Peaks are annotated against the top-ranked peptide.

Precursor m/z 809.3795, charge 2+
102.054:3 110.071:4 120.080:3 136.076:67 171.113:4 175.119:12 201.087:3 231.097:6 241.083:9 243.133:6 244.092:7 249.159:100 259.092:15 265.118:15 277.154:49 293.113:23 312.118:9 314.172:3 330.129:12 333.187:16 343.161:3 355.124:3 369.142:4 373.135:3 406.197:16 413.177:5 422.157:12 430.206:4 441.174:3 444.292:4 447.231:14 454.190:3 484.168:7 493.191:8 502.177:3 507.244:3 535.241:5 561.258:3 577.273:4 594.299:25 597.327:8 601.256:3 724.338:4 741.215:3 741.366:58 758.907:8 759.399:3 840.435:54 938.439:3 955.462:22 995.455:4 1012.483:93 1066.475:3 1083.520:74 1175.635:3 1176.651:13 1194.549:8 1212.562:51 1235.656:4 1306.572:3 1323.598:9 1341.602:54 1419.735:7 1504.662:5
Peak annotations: 175.119 y1 +R | 333.187 y3 +GT | 447.231 y4 +N | 594.299 y5 +F | 741.366 y6 +F | 840.435 y7 +V | 955.462 y8 +D | 1012.483 y9 +G | 1083.520 y10 +A | 1212.562 y11 +E | 1341.602 y12 +E | 1504.662 y13 +Y | 277.154 b2 +LY | 406.197 b3 +E | 535.241 b4 +E | 430.206 y4-NH3 | 577.273 y5-NH3 | 724.338 y6-NH3 | 938.439 y8-NH3 | 995.455 y9-NH3 | 1194.549 y11-H2O | 1323.598 y12-H2O | 249.159 a2 | 507.244 a4 | 201.087 int. EA | 231.097 int. EE-CO | 241.083 int. EE-H2O | 244.092 int. AGD | 259.092 int. EE | 265.118 int. YE-CO | 293.113 int. YE | 312.118 int. EEA-H2O | 330.129 int. EEA | 343.161 int. AGDV | 373.135 int. EAGD | 422.157 int. YEE | 493.191 int. YEEA | 102.054 E immonium | 120.080 F immonium | 136.076 Y immonium
Call: LYEEAGDVFFNGTR
Match confidence: 99%
Next best: nothing close
Molecular formula: C73H104N18O24; Theoretical neutral mass: 1616.7471 Da; Precursor mass error: -1.6 ppm; Matched intensity: 89%; Cleavages seen: 12 of 13; Neutral mass: 1616.744 Da; Order not fixed by the main ion series: G12-T13

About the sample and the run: Experimental condition: run type: standard. Fragmentation mode: HCD. Source: synthetic peptides.